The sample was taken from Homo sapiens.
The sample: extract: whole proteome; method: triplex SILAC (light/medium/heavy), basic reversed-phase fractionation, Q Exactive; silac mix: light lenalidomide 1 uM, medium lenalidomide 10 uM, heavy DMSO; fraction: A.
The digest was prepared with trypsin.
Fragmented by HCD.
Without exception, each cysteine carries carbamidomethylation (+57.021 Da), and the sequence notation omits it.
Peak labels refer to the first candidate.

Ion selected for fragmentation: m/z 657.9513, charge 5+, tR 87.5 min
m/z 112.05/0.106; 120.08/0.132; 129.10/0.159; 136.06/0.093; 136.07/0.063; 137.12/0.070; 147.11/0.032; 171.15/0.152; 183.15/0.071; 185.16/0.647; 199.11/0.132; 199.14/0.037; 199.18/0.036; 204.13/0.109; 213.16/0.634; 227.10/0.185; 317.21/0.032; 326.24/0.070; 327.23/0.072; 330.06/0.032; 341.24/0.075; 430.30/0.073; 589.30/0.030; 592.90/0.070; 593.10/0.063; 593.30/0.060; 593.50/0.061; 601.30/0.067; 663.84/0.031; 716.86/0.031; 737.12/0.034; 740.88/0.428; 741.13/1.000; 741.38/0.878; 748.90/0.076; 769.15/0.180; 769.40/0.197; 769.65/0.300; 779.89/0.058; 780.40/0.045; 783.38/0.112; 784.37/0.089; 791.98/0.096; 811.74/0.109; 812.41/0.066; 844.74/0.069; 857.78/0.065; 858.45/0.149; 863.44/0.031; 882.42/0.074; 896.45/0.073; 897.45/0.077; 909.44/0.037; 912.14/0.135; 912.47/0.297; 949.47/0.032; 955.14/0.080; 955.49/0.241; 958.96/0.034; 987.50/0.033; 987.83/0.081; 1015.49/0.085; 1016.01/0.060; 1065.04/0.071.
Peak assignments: a2 185.16 | b2 213.16 | b9-H2O 912.47 | y25+++ M+1 955.49 | y1-H2O 129.10 | y24+++ 912.14 | immonium F 120.08 | y2 204.13 | y17++ 1015.49 | y26+++ M+1 987.83 | y25+++ 955.14 | y4 430.30 | y18++ 1065.04 | b3 326.24 | y26^5 592.90 | y15+++ 601.30 | y23+++ 857.78 | immonium Y 136.07 | y26^5 M+1 593.10 | y26^5 M+3 593.50 | y26^5 M+2 593.30 | y13++ 779.89 | y16++ 958.96 | y26+++ 987.50 | y1 147.11 | y3 317.21
First choice: VLLPEYGGTKVVLDDKDYFLFRDGDILGK
Confidence: fairly high, 90%
Elemental formula: C153H237N35O45 | Theoretical neutral mass: 3284.7333 Da | Matched intensity: 39% | Residues whose order the peaks leave open: V1-L2, G7-V11, D15-K16, D17-D25